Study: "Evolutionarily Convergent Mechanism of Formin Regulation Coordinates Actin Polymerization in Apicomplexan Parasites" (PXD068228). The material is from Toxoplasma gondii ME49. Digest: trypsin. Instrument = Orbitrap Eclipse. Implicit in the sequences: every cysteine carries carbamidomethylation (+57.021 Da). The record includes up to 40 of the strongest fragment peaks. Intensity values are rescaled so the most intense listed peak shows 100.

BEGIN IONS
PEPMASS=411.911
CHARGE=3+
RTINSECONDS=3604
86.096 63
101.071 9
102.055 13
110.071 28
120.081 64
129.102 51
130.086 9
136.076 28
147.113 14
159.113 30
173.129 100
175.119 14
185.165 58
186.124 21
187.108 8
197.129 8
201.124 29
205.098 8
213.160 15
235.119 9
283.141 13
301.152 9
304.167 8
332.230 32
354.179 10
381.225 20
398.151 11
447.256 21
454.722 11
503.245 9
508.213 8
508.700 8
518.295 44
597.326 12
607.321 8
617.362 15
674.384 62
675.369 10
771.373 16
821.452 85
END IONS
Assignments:
147.113: y1 +K
332.230: y3 +GK
447.256: y4 +D
518.295: y5 +A
674.384: y7 +GV
821.452: y8 +F
213.160: b2 +VL
617.362: b6
129.102: y1-H2O
130.086: y1-NH3
185.165: a2
173.129: LS-CO internal
186.124: GK internal
201.124: LS internal
205.098: FG internal
301.152: DGK internal
304.167: FGV internal
86.096: imm. L/I
120.081: imm. F
Assignment: VLSIFGVADGKK (high)
PTMs: none
Elemental formula: C57H96N14O16
Theoretical neutral mass: 1232.7129 Da
Explained intensity: 72%
Bonds covered: 8 of 11
Protein match: Rhoptry kinase family protein ROP40 (Incomplete catalytic triad) (ROP40, S8G8N6)
Species: Toxoplasma gondii
Measured neutral mass: 1232.711 Da